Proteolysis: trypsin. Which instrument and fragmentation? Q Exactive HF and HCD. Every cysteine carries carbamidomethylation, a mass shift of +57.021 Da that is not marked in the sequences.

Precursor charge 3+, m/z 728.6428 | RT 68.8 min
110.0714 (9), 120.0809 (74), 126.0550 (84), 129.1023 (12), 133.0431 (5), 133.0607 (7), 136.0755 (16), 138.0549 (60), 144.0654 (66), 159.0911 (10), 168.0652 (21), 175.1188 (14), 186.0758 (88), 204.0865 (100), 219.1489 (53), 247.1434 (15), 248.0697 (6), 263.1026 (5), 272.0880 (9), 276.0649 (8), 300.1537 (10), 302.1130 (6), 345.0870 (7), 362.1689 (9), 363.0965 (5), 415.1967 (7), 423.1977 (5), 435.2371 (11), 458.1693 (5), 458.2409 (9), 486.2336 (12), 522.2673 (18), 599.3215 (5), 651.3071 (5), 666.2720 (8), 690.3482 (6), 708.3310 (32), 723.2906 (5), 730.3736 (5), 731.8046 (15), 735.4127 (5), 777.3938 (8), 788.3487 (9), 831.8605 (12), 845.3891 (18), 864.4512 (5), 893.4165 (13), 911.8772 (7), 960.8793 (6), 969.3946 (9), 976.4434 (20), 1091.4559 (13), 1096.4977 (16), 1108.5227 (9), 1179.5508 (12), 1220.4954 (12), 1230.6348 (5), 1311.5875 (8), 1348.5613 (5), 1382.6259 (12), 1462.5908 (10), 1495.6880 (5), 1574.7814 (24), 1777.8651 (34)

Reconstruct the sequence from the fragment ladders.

The precursor, m/z 728.6428 with charge state 3+, has neutral mass 2182.907 Da.

Start at 19.018 (water plus a proton) and follow the y series from the C-terminus:
y1 175.1188: +156.1010 = R
y3 435.2371: +260.1183 = a gap that could be L/I + M(+15.99), or P + Y
y4 522.2673: +87.0302 = S
y5 651.3071: +129.0398 = E
y6 708.3310: +57.0239 = G
y7 845.3891: +137.0581 = H
y8 976.4434: +131.0543 = M
y9 1091.4559: +115.0125 = D
y10 1220.4954: +129.0395 = E
y11 1348.5613: +128.0659 = Q
y12 1462.5908: +114.0295 = N
Difference between MH+ and the last y ion: 721.32 = a gap that this step does not resolve

The b-ion series, read from the N-terminus, with a start of 1.007 (one proton):
b2 247.1434: +246.1361 = a gap that could be F + V
b3 362.1689: +115.0255 = D

From b 362.1689, y 1462.5908 and the neutral mass: 360.16 = a gap that this step does not resolve

Sequence with mass gaps: {246.1361}D{360.16}NQEDMHGES{260.1183}R.

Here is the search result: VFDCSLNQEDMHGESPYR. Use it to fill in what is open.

- VF: calculated 246.137, observed 246.1361
- C(+57.02)SL: calculated 360.147, observed 360.16
- PY: calculated 260.116, observed 260.1183
Peptide mass: 2182.905 Da (calculated).

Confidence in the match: very high, 99%
Matched peaks: {"120.08": "F immonium", "219.15": "a(2)", "708.33": "y(6)", "976.44": "y(8)", "845.39": "y(7)", "522.27": "y(4)", "136.08": "Y immonium", "247.14": "b(2)", "731.80": "y(12)++", "175.12": "y(1)", "1091.46": "y(9)", "1220.50": "y(10)", "831.86": "y(14)++", "435.24": "y(3)", "1462.59": "y(12)", "110.07": "H immonium", "788.35": "y(13)++", "362.17": "b(3)", "969.39": "y(16)++", "666.27": "y(11)-NH3++", "345.09": "internal DCS-H2O", "911.88": "y(15)++", "960.88": "y(16)-NH3++", "363.10": "internal DCS", "1348.56": "y(11)", "133.04": "C(cam) immonium", "723.29": "y(12)-NH3++", "651.31": "y(5)", "423.20": "y(7)++"}